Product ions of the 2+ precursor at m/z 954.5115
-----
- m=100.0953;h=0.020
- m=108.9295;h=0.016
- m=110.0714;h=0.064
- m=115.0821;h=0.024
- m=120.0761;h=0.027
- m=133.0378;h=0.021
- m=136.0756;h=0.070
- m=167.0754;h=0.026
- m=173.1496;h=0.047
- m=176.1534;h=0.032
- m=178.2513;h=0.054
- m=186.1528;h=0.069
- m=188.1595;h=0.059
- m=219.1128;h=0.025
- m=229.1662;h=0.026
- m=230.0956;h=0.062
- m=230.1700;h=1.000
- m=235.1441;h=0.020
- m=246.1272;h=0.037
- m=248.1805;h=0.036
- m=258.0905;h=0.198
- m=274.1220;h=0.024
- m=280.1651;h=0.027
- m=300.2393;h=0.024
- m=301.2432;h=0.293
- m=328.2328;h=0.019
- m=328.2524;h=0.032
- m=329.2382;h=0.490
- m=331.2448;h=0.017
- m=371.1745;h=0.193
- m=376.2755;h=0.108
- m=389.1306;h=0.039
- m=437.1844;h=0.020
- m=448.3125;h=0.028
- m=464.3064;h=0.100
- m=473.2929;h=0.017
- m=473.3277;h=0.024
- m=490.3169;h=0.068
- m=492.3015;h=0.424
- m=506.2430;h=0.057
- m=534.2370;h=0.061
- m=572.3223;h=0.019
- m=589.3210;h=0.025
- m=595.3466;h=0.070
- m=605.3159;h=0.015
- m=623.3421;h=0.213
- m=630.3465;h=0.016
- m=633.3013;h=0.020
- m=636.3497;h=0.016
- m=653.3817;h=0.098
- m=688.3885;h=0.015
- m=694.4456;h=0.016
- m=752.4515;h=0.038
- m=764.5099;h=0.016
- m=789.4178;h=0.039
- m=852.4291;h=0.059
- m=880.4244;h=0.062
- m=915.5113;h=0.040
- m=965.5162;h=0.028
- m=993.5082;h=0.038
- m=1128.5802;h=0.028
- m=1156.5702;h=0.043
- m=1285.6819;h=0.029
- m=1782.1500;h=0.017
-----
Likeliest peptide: (+229.16)-VYMPC(+57.02)LYVYNK(+229.16) - almost certain
Molecular formula: C84[13C]8H140N16[15N]2O21S2
Matched intensity: 80%
From protein: Developmentally-regulated GTP-binding protein 2 (DRG2, P55039)
Residues: 237-247
Taxon: Homo sapiens
Neutral mass: 1907.008 Da
Order not shown by the fragments: P4-C5
Interpreted peaks:
| m/z | ion |
|---|---|
| 136.08 | Imm-Y |
| 230.10 | internal-PC(+57.02)-CO |
| 230.17 | tag ion |
| 246.13 | internal-C(+57.02)L-CO |
| 258.09 | internal-PC(+57.02) |
| 274.12 | internal-C(+57.02)L |
| 301.24 | a1 |
| 329.24 | b1 |
| 371.17 | internal-PC(+57.02)L |
| 376.28 | y1 |
| 389.13 | internal-MPC(+57.02) |
| 437.18 | internal-C(+57.02)LY |
| 464.31 | a2 |
| 473.29 | y2-NH3 |
| 490.32 | y2 |
| 492.30 | b2 |
| 534.24 | internal-PC(+57.02)LY |
| 595.35 | a3 |
| 623.34 | b3 |
| 633.30 | internal-PC(+57.02)LYV |
| 636.35 | y3-NH3 |
| 653.38 | y3 |
| 752.45 | y4 |
| 852.43 | a5 |
| 880.42 | b5 |
| 915.51 | y5 |
| 965.52 | a6 |
| 993.51 | b6 |
| 1128.58 | a7 |
| 1156.57 | b7 |
| 1285.68 | y8 |

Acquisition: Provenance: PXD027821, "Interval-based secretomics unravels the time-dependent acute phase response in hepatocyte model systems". The sample comes from Homo sapiens. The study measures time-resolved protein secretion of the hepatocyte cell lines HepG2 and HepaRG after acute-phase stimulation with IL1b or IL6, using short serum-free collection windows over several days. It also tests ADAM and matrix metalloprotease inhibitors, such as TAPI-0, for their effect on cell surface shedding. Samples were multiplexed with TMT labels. Proteolysis: trypsin. The mass spectrometer was Q Exactive.